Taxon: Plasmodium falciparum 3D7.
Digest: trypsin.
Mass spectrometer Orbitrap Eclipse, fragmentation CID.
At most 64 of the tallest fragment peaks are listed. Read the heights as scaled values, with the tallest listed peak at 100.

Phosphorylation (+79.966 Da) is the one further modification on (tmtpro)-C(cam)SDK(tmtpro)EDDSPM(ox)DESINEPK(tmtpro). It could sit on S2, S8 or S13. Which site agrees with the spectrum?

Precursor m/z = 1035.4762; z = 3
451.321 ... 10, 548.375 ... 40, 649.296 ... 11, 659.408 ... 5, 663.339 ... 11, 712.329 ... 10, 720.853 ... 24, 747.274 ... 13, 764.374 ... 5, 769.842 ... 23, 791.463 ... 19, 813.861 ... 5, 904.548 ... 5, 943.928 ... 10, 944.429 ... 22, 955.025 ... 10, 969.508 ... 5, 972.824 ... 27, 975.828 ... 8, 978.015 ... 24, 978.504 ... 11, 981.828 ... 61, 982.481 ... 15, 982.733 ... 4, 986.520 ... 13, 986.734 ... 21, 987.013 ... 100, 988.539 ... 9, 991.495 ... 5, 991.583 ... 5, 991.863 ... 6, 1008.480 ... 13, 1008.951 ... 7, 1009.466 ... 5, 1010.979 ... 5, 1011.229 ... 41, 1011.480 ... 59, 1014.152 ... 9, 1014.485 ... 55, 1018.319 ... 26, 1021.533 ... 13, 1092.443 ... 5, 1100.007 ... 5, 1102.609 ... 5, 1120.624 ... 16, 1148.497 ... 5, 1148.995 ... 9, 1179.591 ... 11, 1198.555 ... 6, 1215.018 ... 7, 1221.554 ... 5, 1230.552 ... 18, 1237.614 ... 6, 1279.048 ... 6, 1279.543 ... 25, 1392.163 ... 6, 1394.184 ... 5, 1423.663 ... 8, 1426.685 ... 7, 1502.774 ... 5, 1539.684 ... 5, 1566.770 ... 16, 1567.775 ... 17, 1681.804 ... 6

Localized to S2: (tmtpro)-C(cam)S(ph)DK(tmtpro)EDDSPM(ox)DESINEPK(tmtpro). Compatible with b3 at 747.274, b7++ at 769.842 and y11 at 1566.770: S2. Not compatible: S8. The evidence from b7++ at 769.842, y7 at 1120.624 and y11 at 1566.770 fits S2 and not S13.

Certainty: 0.99
Peaks accounted for: 451.321 (y1), 548.375 (y2), 791.463 (y4), 904.548 (y5), 991.583 (y6), 1120.624 (y7), 1566.770 (y11), 1681.804 (y12), 747.274 (b3), 1179.591 (b4), 1423.663 (b6), 712.329 (b6++), 769.842 (b7++), 1279.048 (b16++), 659.408 (y3-H2O), 1102.609 (y7-H2O), 1502.774 (y11-CH4SO), 649.296 (b3-H3PO4), 663.339 (b6-H3PO4++), 720.853 (b7-H3PO4++), 764.374 (b8-H3PO4++), 943.928 (b11-H3PO4++), 1092.443 (b13-NH3++), 1148.497 (b14-H2O++), 1148.995 (b14-NH3++), 1014.152 (p-CH4SO+++), 944.429 (b11-H3PO4++ 13C), 1567.775 (y11 13C)